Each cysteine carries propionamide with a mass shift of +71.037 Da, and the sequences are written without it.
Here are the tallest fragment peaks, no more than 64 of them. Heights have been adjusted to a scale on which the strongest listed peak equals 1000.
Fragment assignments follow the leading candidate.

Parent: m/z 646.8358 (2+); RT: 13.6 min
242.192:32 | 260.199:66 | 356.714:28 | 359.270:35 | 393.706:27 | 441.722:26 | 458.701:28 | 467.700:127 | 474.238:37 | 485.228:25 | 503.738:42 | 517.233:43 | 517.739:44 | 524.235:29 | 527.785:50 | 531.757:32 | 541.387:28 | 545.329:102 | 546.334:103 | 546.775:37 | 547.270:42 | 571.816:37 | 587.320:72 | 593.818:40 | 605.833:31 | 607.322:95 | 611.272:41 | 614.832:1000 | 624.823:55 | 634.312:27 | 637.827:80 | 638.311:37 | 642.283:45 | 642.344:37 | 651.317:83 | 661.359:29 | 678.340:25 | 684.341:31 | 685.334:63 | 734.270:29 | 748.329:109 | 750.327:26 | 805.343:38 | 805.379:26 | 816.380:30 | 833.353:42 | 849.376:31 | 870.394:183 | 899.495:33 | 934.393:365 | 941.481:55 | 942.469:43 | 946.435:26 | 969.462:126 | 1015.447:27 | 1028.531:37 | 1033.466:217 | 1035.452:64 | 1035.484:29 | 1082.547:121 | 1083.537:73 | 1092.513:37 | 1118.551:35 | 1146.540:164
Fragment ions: [(614.832, "precursor-CH4SO++"), (934.393, "b8"), (1033.466, "b9"), (870.394, "b8-CH4SO"), (1146.540, "b10"), (467.700, "b8++"), (969.462, "b9-CH4SO"), (1082.547, "b10-CH4SO"), (748.329, "b6"), (545.329, "y5"), (637.827, "precursor-H2O++"), (260.199, "y2"), (517.739, "b9++ isotope"), (517.233, "b9++"), (805.343, "b7"), (546.775, "y9++"), (638.311, "precursor-NH3++"), (642.344, "y6-H2O"), (1028.531, "y9-CH4SO"), (359.270, "y3"), (1118.551, "a10"), (899.495, "y8-CH4SO"), (458.701, "b8-H2O++"), (1015.447, "b9-H2O")]
Potential peptides:
1. TVEM[Oxidation]RDGEVIK | 99%
Molecular formula: C53H93N15O20S
Calculated mass: 1291.6442 Da
Precursor mass error: +9.9 ppm
Share of listed intensity explained: 65%
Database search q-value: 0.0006
Source protein: Glial fibrillary acidic protein (GFAP, P14136)
Protein positions: 412-422
Taxon: Homo sapiens
Stretches of unproven order: T1-V2, E3-D6

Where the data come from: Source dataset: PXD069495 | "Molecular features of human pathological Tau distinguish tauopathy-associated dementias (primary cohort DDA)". Biological source: Homo sapiens. Experimental condition: material: cerebral cortex; clinical group: Alzheimer disease; extract: sarkosyl-insoluble fraction. Peptides were produced with trypsin as the protease. Data acquired on timsTOF Pro.